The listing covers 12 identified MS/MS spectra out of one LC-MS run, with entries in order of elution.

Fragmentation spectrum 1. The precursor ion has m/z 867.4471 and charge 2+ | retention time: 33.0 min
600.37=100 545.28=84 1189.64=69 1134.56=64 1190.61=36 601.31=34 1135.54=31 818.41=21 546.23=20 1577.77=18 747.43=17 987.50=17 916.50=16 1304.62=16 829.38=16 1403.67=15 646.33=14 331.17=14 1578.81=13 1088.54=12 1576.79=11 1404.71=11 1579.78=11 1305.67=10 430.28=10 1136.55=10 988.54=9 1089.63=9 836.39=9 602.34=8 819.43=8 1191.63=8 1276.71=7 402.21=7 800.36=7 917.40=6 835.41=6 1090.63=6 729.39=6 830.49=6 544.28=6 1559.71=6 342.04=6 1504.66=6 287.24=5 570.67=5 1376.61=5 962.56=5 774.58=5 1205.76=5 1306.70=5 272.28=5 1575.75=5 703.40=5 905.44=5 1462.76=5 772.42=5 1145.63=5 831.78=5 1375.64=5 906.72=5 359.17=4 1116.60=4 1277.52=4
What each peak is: {"272.28": "y2", "359.17": "y3", "600.37": "y6", "772.42": "y8", "829.38": "y9", "916.50": "y10", "987.50": "y11", "1088.54": "y12", "1189.64": "y13", "1304.62": "y14", "1403.67": "y15", "331.17": "b1", "430.28": "b2", "545.28": "b3", "646.33": "b4", "747.43": "b5", "818.41": "b6", "905.44": "b7", "962.56": "b8", "1134.56": "b10", "1205.76": "b11", "1276.71": "b12", "1375.64": "b13", "1462.76": "b14", "1559.71": "b15", "729.39": "b5-18", "800.36": "b6-18", "1116.60": "b10-18", "402.21": "a2", "546.23": "b3+i", "601.31": "y6+i", "819.43": "b6+i", "830.49": "y9+i", "917.40": "y10+i", "988.54": "y11+i", "1089.63": "y12+i", "1135.54": "b10+i", "1190.61": "y13+i", "1277.52": "b12+i", "1305.67": "y14+i", "1404.71": "y15+i"}
Peptide call: [TMT6plex]-TVDTTASGGDAAVSPR
Match confidence: very strong, 99%
Matched intensity: 82%

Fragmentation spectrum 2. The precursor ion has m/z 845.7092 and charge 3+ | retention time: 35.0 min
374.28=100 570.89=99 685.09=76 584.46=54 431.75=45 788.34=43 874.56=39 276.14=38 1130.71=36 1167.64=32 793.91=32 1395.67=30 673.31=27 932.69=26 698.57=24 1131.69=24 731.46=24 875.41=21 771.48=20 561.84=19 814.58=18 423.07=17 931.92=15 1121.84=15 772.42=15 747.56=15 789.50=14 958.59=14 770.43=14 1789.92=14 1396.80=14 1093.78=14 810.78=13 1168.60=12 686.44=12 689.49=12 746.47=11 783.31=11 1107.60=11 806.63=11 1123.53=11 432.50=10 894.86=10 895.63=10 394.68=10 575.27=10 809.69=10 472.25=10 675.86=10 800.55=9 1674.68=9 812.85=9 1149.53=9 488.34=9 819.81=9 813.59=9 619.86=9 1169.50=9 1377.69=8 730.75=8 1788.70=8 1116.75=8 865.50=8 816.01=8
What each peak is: {"276.14": "y2", "374.28": "y6(2+)", "431.75": "y7(2+)", "570.89": "y9(2+)", "685.09": "y11(2+)", "874.56": "y14(2+)", "931.92": "y15(2+)", "673.31": "b4", "788.34": "b5", "394.68": "b5(2+)", "1167.64": "b8", "584.46": "b8(2+)", "1395.67": "b10", "698.57": "b10(2+)", "1788.70": "b13", "894.86": "b13(2+)", "1130.71": "b17(2+)", "561.84": "y9-18(2+)", "675.86": "y11-18(2+)", "865.50": "y14-18(2+)", "770.43": "b5-18", "1149.53": "b8-18", "689.49": "b10-18(2+)", "789.50": "b5+i", "1168.60": "b8+i", "1396.80": "b10+i"}
Peptide call: [TMT6plex]-DRGDDTYDIDYDDGERETR
Match confidence: strong, 90%
Matched intensity: 61%

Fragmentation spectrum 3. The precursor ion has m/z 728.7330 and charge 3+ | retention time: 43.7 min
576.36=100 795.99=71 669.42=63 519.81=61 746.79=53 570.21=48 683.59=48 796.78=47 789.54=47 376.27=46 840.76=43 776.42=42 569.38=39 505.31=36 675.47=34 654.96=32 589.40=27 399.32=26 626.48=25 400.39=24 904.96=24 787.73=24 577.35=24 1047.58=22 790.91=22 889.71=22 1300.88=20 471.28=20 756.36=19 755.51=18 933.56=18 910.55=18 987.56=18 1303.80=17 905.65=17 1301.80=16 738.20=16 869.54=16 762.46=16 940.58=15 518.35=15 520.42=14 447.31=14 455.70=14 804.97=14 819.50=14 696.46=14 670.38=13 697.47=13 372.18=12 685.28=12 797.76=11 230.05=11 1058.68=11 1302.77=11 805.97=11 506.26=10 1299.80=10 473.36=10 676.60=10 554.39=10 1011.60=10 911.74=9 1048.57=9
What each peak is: {"376.27": "y1", "505.31": "y2", "576.36": "y3", "675.47": "y4", "762.46": "y5", "819.50": "y6", "933.56": "y8", "1047.58": "y9", "399.32": "b5(2+)", "910.55": "b6", "455.70": "b6(2+)", "519.81": "b7(2+)", "569.38": "b8(2+)", "626.48": "b9(2+)", "654.96": "b10(2+)", "683.59": "b11(2+)", "755.51": "b13(2+)", "804.97": "b14(2+)", "840.76": "b15(2+)", "904.96": "b16(2+)", "795.99": "b14-18(2+)", "506.26": "y2+i", "577.35": "y3+i", "676.60": "y4+i", "911.74": "b6+i", "1048.57": "y9+i"}
Peptide call: [TMT6plex]-AHVMEIQVNGGGSVAEK[TMT6plex]
Match confidence: very strong, 99%
Matched intensity: 50%

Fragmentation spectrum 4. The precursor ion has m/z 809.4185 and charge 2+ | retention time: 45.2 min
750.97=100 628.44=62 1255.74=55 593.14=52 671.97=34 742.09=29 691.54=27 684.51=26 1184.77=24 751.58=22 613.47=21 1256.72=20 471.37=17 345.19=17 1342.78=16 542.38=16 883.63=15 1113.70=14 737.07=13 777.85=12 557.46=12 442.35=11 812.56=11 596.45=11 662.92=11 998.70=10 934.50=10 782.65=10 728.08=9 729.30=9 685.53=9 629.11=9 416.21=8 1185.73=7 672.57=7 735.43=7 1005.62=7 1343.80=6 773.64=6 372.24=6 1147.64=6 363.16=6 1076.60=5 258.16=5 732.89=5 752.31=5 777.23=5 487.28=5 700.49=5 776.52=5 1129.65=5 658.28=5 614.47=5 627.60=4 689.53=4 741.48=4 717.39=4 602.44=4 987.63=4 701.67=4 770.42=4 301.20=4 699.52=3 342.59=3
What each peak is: {"363.16": "y4", "735.43": "y8", "934.50": "y10", "1005.62": "y11", "1076.60": "y12", "1147.64": "y13", "301.20": "b1", "372.24": "b2", "471.37": "b3", "542.38": "b4", "613.47": "b5", "684.51": "b6", "812.56": "b7", "883.63": "b8", "998.70": "b9", "1113.70": "b10", "1184.77": "b11", "1255.74": "b12", "1342.78": "b13", "258.16": "y3-18", "345.19": "y4-18", "416.21": "y5-18", "487.28": "y6-18", "602.44": "y7-18", "717.39": "y8-18", "987.63": "y11-18", "1129.65": "y13-18", "596.45": "b5-17", "614.47": "b5+i", "685.53": "b6+i", "1185.73": "b11+i", "1256.72": "b12+i", "1343.80": "b13+i"}
Peptide call: [TMT6plex]-AAVAAAQADDAASGTV
Match confidence: very strong, 99%
Matched intensity: 44%; Protein: Kinesin-like protein (PCAL00307_LOCUS3895, A0A7S3ZNH0)

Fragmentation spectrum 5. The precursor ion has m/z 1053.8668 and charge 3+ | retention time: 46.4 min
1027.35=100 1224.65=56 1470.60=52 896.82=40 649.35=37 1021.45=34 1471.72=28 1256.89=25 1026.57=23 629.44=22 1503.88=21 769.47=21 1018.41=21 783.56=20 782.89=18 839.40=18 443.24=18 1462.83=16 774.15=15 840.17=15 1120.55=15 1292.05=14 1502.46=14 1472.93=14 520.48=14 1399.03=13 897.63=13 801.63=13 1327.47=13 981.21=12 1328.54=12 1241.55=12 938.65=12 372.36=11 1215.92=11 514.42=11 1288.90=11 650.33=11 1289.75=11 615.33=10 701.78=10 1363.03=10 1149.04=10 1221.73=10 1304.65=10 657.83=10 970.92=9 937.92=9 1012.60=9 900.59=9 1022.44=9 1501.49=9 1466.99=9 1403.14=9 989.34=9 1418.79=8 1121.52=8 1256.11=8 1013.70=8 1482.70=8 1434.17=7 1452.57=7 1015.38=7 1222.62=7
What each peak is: {"520.48": "y4", "649.35": "y5", "1120.55": "y10", "1221.73": "y11", "1482.70": "y13", "372.36": "b2", "443.24": "b3", "514.42": "b4", "615.33": "b5", "801.63": "b7", "900.59": "b8", "629.44": "b9(2+)", "657.83": "b10(2+)", "701.78": "b11(2+)", "782.89": "b12(2+)", "839.40": "b13(2+)", "896.82": "b14(2+)", "1256.11": "b21(2+)", "650.33": "y5+i", "1121.52": "y10+i", "1222.62": "y11+i"}
Peptide call: [TMT6plex]-AAAATGEVK[TMT6plex]GSYLNM[Oxidation]TAGNNDEMITR
Match confidence: very strong, 99%
Matched intensity: 29%

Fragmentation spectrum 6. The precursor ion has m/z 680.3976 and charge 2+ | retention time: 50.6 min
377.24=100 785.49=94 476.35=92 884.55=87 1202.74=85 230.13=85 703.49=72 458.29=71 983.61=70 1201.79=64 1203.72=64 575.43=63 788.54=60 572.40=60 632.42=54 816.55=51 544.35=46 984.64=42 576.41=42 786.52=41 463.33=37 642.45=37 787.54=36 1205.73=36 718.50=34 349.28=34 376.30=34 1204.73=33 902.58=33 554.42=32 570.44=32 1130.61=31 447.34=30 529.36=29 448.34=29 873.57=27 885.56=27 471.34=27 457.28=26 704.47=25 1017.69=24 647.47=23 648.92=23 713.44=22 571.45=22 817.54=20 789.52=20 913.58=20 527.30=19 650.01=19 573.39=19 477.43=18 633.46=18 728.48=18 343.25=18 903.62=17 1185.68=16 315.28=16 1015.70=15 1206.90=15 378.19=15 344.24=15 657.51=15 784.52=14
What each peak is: {"544.35": "y5", "657.51": "y6", "728.48": "y7", "785.49": "y8", "884.55": "y9", "983.61": "y10", "377.24": "b1", "476.35": "b2", "575.43": "b3", "632.42": "b4", "703.49": "b5", "816.55": "b6", "873.57": "b7", "1185.68": "b10", "527.30": "y5-17", "458.29": "b2-18", "349.28": "a1", "378.19": "b1+i", "477.43": "b2+i", "633.46": "b4+i", "704.47": "b5+i", "786.52": "y8+i", "817.54": "b6+i", "885.56": "y9+i", "984.64": "y10+i"}
Peptide call: [TMT6plex]-FVVGAIGPTNR
Match confidence: strong, 90%
Matched intensity: 47%

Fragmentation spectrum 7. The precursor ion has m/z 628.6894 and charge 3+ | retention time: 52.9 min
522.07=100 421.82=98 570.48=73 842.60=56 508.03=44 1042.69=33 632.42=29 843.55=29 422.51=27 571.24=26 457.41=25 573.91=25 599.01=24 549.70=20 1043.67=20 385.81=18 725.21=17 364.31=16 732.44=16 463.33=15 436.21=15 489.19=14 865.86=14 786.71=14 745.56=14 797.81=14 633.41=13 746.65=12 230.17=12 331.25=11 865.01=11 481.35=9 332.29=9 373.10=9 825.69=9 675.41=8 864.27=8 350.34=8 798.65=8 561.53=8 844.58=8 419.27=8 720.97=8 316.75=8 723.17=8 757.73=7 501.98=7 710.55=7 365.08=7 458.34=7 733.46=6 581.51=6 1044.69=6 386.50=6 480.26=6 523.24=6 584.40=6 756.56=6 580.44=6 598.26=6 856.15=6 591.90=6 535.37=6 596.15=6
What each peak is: {"436.21": "y3", "535.37": "y4", "632.42": "y5", "316.75": "y5(2+)", "745.56": "y6", "364.31": "b4(2+)", "457.41": "b6(2+)", "675.41": "b10(2+)", "725.21": "b11(2+)", "419.27": "y3-17", "481.35": "b2-18", "580.44": "b3-18", "581.51": "b3-17", "710.55": "b4-17", "561.53": "b8-18(2+)", "421.82": "y7(2+) or b5(2+)", "522.07": "y9(2+) or b7(2+)", "570.48": "a3 or b8(2+)", "842.60": "y7 or b5", "1042.69": "y9 or b7", "633.41": "y5+i"}
Peptide call: [TMT6plex]-IRVEDAEPLPVFNR
Match confidence: very strong, 99%
Matched intensity: 51%; Protein: Uncharacterized protein (PECAL_5P22910, A0A8J2WRG6)

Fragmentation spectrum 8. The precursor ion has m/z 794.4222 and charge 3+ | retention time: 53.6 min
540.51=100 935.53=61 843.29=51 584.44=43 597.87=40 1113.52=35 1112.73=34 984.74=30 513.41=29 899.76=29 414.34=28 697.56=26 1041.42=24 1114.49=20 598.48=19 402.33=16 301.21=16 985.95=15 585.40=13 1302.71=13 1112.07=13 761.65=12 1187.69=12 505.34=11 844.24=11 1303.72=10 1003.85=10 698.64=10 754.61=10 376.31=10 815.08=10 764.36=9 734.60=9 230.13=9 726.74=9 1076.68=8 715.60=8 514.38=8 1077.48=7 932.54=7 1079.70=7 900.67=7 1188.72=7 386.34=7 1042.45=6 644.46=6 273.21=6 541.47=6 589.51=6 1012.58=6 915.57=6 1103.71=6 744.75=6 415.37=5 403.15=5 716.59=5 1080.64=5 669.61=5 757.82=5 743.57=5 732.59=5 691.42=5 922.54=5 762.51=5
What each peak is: {"376.31": "y1", "505.34": "y2", "732.59": "y4", "402.33": "y5(2+)", "932.54": "y6", "1079.70": "y7", "540.51": "y7(2+)", "597.87": "y8(2+)", "734.60": "y11(2+)", "843.29": "y13(2+)", "899.76": "y14(2+)", "984.74": "y16(2+)", "1041.42": "y17(2+)", "301.21": "b1", "414.34": "b2", "513.41": "b3", "584.44": "b4", "697.56": "b5", "754.61": "b6", "1187.69": "b10", "1302.71": "b11", "1003.85": "b17(2+)", "644.46": "y3-17", "915.57": "y6-17", "273.21": "a1", "386.34": "a2", "669.61": "a5", "415.37": "b2+i", "514.38": "b3+i", "585.40": "b4+i", "698.64": "b5+i", "1080.64": "y7+i", "1188.72": "b10+i", "1303.72": "b11+i"}
Peptide call: [TMT6plex]-ALVAIGC[Carbamidomethyl]SADDFEAAREK[TMT6plex]
Match confidence: very strong, 99%
Matched intensity: 63%; Protein: CHORD domain-containing protein (PECAL_3P20580, A0A8J2SGV2)

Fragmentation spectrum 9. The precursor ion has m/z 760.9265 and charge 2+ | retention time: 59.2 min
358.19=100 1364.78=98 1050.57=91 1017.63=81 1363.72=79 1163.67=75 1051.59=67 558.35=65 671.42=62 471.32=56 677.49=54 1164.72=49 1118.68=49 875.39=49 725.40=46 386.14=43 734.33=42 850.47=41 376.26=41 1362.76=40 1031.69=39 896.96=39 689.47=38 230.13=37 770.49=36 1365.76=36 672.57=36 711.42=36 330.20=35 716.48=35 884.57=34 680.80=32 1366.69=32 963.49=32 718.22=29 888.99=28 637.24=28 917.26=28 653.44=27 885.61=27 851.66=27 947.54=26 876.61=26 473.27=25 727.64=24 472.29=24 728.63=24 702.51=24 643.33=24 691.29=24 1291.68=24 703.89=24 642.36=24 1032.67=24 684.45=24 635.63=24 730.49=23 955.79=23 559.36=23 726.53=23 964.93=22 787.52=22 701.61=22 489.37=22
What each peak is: {"637.24": "y5", "376.26": "y6(2+)", "850.47": "y7", "963.49": "y8", "1050.57": "y9", "1163.67": "y10", "358.19": "b1", "471.32": "b2", "558.35": "b3", "671.42": "b4", "770.49": "b5", "884.57": "b6", "1031.69": "b7", "1118.68": "b8", "653.44": "b4-18", "330.20": "a1", "473.27": "y4-17 or y8-18(2+)", "559.36": "b3+i", "672.57": "b4+i", "851.66": "y7+i", "1032.67": "b7+i", "1051.59": "y9+i", "1164.72": "y10+i"}
Peptide call: [TMT6plex]-QISIVNFSPMR
Match confidence: very strong, 99%
Matched intensity: 43%; Protein: Coatomer subunit alpha (PECAL_5P09340, A0A8J2X1H8)

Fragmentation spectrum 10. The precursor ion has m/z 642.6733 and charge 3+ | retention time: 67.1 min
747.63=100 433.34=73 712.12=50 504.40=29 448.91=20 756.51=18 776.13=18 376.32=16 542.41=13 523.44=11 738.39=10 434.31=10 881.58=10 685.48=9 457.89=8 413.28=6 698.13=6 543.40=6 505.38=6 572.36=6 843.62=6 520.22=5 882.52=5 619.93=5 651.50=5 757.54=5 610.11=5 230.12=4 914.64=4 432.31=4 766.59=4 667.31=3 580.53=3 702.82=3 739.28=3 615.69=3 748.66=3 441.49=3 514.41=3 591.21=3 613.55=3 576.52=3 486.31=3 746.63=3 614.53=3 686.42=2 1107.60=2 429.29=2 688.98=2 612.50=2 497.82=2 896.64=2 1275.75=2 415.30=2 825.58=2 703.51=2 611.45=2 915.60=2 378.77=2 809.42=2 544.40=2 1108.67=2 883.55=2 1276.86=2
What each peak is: {"376.32": "y1", "433.34": "y2", "504.40": "y3", "651.50": "y4", "766.59": "y5", "881.58": "y6", "542.41": "y8(2+)", "572.36": "b4", "685.48": "b5", "756.51": "b6", "843.62": "b7", "914.64": "b8", "457.89": "b8(2+)", "523.44": "b9(2+)", "1275.75": "b11", "712.12": "b12(2+)", "747.63": "b13(2+)", "776.13": "b14(2+)", "415.30": "y2-18", "448.91": "b8-18(2+)", "514.41": "b9-18(2+)", "738.39": "b13-18(2+)", "434.31": "y2+i", "505.38": "y3+i", "686.42": "b5+i", "757.54": "b6+i", "882.52": "y6+i", "915.60": "b8+i", "1276.86": "b11+i"}
Peptide call: [TMT6plex]-AEAALASAMDDFAGK[TMT6plex]
Match confidence: very strong, 99%
Matched intensity: 80%; Protein: Probable threonine--tRNA ligase, cytoplasmic (PCAL00307_LOCUS15775, A0A7S4EAD1)

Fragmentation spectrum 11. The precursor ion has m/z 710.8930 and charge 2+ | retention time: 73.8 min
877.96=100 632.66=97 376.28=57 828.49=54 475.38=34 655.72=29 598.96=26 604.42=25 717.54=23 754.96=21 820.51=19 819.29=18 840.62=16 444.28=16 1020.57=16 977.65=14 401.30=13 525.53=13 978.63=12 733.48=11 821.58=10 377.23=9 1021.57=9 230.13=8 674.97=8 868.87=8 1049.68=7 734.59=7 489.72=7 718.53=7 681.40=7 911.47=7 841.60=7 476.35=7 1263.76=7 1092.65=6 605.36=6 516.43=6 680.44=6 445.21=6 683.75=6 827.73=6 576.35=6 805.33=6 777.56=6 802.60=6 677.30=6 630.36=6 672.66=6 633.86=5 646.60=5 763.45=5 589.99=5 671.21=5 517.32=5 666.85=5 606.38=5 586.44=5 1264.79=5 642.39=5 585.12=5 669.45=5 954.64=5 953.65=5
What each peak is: {"401.30": "y3", "516.43": "y4", "977.65": "y7", "1092.65": "y8", "444.28": "b2", "630.36": "b3", "777.56": "b4", "1020.57": "b6", "445.21": "b2+i", "1021.57": "b6+i"}
Peptide call: [TMT6plex]-VDWFQDLLR
Match confidence: strong, 90%
Matched intensity: 11%; Protein: Pyrophosphate--fructose 6-phosphate 1-phosphotransferase (PECAL_6P13410, A0A8J2T286)

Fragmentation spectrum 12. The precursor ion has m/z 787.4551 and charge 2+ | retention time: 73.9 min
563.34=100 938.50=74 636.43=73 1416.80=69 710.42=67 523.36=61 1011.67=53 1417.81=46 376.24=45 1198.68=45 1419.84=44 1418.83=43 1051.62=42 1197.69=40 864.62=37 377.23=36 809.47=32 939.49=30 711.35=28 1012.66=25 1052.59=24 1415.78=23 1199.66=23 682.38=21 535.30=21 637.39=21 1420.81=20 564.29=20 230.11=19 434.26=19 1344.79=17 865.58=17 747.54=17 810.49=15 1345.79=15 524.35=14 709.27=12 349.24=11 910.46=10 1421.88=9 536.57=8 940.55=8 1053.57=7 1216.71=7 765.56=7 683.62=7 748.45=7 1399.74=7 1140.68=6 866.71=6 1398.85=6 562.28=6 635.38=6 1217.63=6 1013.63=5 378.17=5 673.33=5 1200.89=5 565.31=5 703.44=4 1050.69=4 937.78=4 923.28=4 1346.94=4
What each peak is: {"376.24": "y1", "523.36": "y2", "636.43": "y3", "765.56": "y4", "864.62": "y5", "1011.67": "y6", "1140.68": "y7", "1197.69": "y8", "434.26": "b2", "563.34": "b3", "710.42": "b4", "809.47": "b5", "938.50": "b6", "1051.62": "b7", "1198.68": "b8", "747.54": "y4-18", "349.24": "a1", "535.30": "a3", "682.38": "a4", "524.35": "y2+i", "564.29": "b3+i", "637.39": "y3+i", "711.35": "b4+i", "810.49": "b5+i", "865.58": "y5+i", "939.49": "b6+i", "1012.66": "y6+i", "1052.59": "b7+i", "1199.66": "b8+i"}
Peptide call: [TMT6plex]-FGEFVELFK[TMT6plex]
Match confidence: very strong, 99%
Matched intensity: 67%; Protein: Sugar phosphate transporter domain-containing protein (PECAL_2P09210, A0A8J2SAQ8)

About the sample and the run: Taxon: Pelagomonas calceolata. The sample: strain: CCMP1756; material: cells; medium: Aquil synthetic seawater; mixed conditions: iron replete, deplete and resupply at high and low light, day and night, plus pooled reference; fraction: 9. Proteins were digested with trypsin. Fragment spectra were generated by CID and measured on LTQ Orbitrap Velos. Fragments were measured at unit resolution, so match them within 0.5 m/z.